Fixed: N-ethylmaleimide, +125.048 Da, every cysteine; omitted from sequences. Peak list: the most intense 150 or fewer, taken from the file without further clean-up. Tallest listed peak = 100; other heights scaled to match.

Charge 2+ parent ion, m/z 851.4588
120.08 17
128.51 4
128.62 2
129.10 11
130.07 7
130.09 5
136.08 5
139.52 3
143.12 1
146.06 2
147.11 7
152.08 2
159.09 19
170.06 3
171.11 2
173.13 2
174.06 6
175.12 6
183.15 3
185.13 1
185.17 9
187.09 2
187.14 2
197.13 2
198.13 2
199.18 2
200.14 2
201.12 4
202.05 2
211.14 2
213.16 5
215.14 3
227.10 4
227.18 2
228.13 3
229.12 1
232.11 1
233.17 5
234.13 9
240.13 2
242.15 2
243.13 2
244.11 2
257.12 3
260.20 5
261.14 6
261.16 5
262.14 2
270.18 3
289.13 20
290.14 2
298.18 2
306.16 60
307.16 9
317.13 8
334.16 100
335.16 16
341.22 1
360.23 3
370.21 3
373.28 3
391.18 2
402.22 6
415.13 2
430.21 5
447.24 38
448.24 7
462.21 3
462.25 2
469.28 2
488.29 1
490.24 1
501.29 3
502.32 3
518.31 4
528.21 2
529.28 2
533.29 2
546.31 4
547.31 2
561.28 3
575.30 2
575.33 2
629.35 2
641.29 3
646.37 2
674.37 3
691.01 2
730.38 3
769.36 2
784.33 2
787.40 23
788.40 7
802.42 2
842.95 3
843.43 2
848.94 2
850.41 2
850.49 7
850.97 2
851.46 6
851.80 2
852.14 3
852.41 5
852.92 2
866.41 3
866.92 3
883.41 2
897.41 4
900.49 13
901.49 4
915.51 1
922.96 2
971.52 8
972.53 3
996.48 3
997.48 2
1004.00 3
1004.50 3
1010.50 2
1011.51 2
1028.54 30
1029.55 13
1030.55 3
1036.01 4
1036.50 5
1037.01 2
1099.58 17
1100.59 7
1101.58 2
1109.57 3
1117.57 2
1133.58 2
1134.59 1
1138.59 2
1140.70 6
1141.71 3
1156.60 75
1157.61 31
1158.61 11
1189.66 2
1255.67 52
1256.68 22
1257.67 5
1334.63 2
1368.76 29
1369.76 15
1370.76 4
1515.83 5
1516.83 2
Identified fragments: 334.16 -> b2; 1156.60 -> y11; 306.16 -> a2; 1255.67 -> y12; 447.24 -> b3; 1157.61 -> y11 isotope; 1028.54 -> y9; 1368.76 -> y13; 787.40 -> y6; 1256.68 -> y12 isotope; 159.09 -> immonium W; 120.08 -> immonium F; 1099.58 -> y10; 335.16 -> b2 isotope; 1369.76 -> y13 isotope; 1029.55 -> y9 isotope; 900.49 -> y7; 129.10 -> y1-H2O; 1158.61 -> y11 2nd isotope; 185.17 -> int(IV-CO); 307.16 -> a2 isotope; 971.52 -> y8; 147.11 -> y1; 448.24 -> b3 isotope; 788.40 -> y6 isotope; 1100.59 -> y10 isotope; 1257.67 -> y12 2nd isotope; 261.16 -> int(FI); 260.20 -> y2; 213.16 -> int(IV); 233.17 -> int(FI-CO); 130.09 -> y1-NH3; 1515.83 -> y14; 546.31 -> b4; 1370.76 -> y13 2nd isotope; 901.49 -> y7 isotope; 518.31 -> a4; 842.95 -> precursor-NH3 2+; 674.37 -> b6; 1030.55 -> y9 2nd isotope; 215.14 -> int(EL-CO); 730.38 -> y5; 972.53 -> y8 isotope; 360.23 -> int(FIV); 270.18 -> int(IVG); 373.28 -> y3; 502.32 -> y4; 257.12 -> int(GAGA); 228.13 -> int(VGA); 528.21 -> int(IGCE); 243.13 -> int(EL); 802.42 -> b8; 199.18 -> int(LL-CO); 171.11 -> int(IG); 646.37 -> a6; 415.13 -> int(GCE); 227.18 -> int(LL); 1516.83 -> y14 isotope; 547.31 -> b4 isotope; 242.15 -> int(GAI); 1138.59 -> y11-H2O; 185.13 -> int(AI); 341.22 -> int(IVGA); 143.12 -> int(IG-CO); 915.51 -> b9
Potential peptides:
1) WFIVGAGAIGCELLK (confident, 99%)
Calculated monoisotopic mass: 1700.8960 Da
Error: +4.1 ppm
Share of listed intensity explained: 74%
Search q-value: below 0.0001
Source protein: E1 ubiquitin-activating enzyme (Uba1, Q8T0L3)
Measured neutral mass: 1700.903 Da

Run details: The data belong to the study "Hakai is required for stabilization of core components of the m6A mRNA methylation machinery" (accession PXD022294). The sample was sourced from Drosophila melanogaster. The sample: strain: S2R+; material: cells; genotype: control knockdown (lacZ dsRNA). The digesting enzyme was trypsin. Setup: Q Exactive Plus, HCD.